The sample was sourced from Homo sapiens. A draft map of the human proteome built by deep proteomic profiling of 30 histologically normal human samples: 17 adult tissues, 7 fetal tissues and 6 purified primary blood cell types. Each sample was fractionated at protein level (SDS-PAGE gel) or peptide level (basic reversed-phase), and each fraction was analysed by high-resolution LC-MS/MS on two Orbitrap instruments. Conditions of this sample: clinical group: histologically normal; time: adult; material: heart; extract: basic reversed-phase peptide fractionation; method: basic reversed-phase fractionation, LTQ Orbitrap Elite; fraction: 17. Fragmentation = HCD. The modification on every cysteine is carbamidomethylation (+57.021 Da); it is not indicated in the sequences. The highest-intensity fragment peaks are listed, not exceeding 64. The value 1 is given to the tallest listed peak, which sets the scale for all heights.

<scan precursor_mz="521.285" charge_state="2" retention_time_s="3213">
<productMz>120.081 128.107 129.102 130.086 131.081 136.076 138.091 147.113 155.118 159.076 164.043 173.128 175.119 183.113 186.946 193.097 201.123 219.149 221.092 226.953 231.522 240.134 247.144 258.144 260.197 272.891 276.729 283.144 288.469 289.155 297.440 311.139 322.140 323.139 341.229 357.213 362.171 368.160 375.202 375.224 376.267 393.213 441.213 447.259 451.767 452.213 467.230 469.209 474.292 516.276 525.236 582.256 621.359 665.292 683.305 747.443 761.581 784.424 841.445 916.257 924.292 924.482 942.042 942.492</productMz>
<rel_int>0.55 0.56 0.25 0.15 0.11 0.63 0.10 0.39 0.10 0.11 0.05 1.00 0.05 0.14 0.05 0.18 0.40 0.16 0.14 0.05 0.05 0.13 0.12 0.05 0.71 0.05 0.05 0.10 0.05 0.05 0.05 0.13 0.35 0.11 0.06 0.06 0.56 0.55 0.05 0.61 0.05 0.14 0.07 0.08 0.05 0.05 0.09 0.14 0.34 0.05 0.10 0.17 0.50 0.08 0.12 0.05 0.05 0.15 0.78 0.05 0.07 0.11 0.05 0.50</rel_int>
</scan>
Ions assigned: a2 173.13 | y7 841.45 | y2 260.20 | Imm-Y 136.08 | y3 375.22 | int. FVD 362.17 | int. GYF 368.16 | Imm-F 120.08 | y8 942.49 | y5 621.36 | b2 201.12 | y1 147.11 | int. TGY 322.14 | y4 474.29 | y1-H2O 129.10 | int. GY-CO 193.10 | int. FV-CO 219.15 | y6 784.42 | y1-NH3 130.09 | int. GY 221.09 | int. TGYF 469.21 | b2-H2O 183.11 | int. YF 311.14 | b3-H2O 240.13 | int. FV 247.14 | y8-H2O 924.48 | int. TG-CO 131.08 | int. TG 159.08 | int. YFVD 525.24 | int. YF-CO 283.14 | int. GYFV 467.23 | y3-H2O 357.21 | b3 258.14
Assignment: VTGYFVDLK
Confidence: 99%
Modified residues: none; Calculated monoisotopic mass: 1040.5542 Da; Explained intensity: 80%; Species: Homo sapiens; Neutral mass: 1040.555 Da; Residues whose order the peaks leave open: none